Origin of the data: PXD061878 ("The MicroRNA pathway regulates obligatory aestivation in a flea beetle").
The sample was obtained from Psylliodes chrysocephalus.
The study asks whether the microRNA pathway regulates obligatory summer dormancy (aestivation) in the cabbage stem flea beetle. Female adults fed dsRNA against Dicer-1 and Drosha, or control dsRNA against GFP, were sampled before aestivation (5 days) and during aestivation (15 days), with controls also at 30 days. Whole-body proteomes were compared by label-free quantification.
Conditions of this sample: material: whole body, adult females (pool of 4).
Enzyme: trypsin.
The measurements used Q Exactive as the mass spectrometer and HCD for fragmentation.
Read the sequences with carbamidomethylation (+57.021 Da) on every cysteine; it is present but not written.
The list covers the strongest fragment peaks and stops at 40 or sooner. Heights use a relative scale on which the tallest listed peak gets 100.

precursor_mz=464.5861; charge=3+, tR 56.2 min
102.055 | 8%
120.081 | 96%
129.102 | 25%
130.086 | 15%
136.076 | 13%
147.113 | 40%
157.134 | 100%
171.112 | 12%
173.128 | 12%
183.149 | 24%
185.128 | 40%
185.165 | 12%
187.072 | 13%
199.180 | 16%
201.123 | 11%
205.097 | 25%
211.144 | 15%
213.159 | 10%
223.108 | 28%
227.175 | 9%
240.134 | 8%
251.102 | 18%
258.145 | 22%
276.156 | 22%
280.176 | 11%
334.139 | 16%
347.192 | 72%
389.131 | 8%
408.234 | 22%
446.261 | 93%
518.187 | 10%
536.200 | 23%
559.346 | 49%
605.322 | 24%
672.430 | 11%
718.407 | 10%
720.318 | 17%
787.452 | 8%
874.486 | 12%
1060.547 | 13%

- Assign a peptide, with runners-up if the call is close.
  AIFGESDLLVAEK
Probability correct: 0.99
Alternatives: none

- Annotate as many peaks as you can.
  102.055 = imm(E), 120.081 = imm(F), 129.102 = y1-H2O, 130.086 = y1-NH3, 147.113 = y1, 157.134 = a2, 171.112 = internal VA, 185.128 = b2, 185.165 = internal LV-CO, 187.072 = internal GE, 199.180 = internal LL-CO, 205.097 = internal FG, 213.159 = internal LV, 227.175 = internal LL, 258.145 = y2-H2O, 276.156 = y2, 280.176 = y5^2, 334.139 = internal FGE, 347.192 = y3, 389.131 = internal GESD, 446.261 = y4, 559.346 = y5, 672.430 = y6, 720.318 = b7, 787.452 = y7, 874.486 = y8, 1060.547 = y10

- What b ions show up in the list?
  b2 and b7.